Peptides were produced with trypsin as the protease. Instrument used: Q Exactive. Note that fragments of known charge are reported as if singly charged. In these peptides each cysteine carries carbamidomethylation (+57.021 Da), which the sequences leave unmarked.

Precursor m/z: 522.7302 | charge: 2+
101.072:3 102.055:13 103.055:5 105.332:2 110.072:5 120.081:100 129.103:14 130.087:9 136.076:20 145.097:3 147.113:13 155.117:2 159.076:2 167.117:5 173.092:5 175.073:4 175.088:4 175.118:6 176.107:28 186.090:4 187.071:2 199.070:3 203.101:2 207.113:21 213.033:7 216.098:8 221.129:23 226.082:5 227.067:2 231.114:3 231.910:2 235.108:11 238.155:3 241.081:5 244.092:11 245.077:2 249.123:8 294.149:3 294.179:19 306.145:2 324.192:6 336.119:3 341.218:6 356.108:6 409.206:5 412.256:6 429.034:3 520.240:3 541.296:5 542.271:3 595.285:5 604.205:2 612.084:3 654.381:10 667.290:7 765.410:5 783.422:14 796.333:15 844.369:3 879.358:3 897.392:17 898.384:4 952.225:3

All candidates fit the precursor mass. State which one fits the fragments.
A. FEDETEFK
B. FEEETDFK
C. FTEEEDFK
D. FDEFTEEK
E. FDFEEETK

Answer: C
Ion matches (b and y): 3 for A, 4 for B, 7 for C, 2 for D and 2 for E.

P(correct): 99%
Fragment annotation:
immonium E	102.055
immonium F	120.081
y1-H2O	129.103
y1-NH3	130.087
y1	147.113
a2	221.129
ED-H2O internal	227.067
b2-H2O	231.114
ED internal	245.077
b2	249.123
y2	294.179
y3	409.206
y4-H2O	520.240
y5	667.290
y6	796.333
y7-H2O	879.358
y7	897.392